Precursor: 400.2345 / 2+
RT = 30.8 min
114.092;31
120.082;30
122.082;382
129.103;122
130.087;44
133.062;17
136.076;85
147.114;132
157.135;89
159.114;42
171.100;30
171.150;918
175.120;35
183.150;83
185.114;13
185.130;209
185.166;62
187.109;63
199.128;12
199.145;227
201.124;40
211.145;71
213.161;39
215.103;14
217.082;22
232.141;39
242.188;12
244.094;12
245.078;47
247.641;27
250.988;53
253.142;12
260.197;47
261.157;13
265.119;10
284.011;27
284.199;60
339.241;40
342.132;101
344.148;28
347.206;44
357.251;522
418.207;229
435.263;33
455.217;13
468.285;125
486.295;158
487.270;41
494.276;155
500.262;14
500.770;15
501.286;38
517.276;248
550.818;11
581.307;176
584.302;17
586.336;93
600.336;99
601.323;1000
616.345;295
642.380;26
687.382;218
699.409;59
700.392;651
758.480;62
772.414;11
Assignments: y1-H2O at 129.103, y1-NH3 at 130.087, y1 at 147.114, a2 at 171.150, int. PL-CO at 183.150, int. VD-CO at 187.109, b2 at 199.145, int. PL at 211.145, int. VD at 215.103, int. DQ[Deamidated]-CO at 217.082, y2-H2O at 242.188, int. DQ[Deamidated] at 245.078, y2 at 260.197, y3-H2O at 339.241, int. DQ[Deamidated]P at 342.132, int. VDQ[Deamidated] at 344.148, y3 at 357.251, int. DQ[Deamidated]PL at 455.217, y4-H2O at 468.285, y4 at 486.295, y5 at 601.323, y6 at 700.392
Leading candidate: VVDQ[Deamidated]PLK [confident, 99%]
Modifications: deamidation on Q4 | Chemical formula: C36H62N8O12 | Precursor mass error: +7.2 ppm | Intensity explained: 58% | Bonds covered: 6 of 6 | From protein: Parafibromin (CDC73, Q6P1J9) | Protein positions: 427-433 | Observed mass: 798.454 Da | Residues the ladder does not order: none

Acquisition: In terms of species, the sample is from Homo sapiens. Proteolysis: trypsin. Method used for fragmentation: HCD.